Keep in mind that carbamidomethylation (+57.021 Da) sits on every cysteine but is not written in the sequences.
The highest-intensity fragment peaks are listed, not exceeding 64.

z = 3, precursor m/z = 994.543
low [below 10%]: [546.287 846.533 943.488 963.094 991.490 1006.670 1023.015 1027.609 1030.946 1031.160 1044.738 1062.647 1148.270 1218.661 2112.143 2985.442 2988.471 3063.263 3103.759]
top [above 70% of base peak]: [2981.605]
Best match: LGLDFPNLPYLIDGSHK[hydroxyisobutyryl]ITQSNAILR, probability 0.25
Peak annotations: prec 2981.61; y18 2112.14; y21++ 1218.66; b5 546.29

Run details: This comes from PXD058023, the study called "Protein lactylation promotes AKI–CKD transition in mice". Biological source: Mus musculus. Recorded for this sample: material: kidney. Digest: trypsin. Spectra were acquired on timsTOF Pro. Where isotope peaks gave a fragment's charge, it was converted to its singly charged m/z.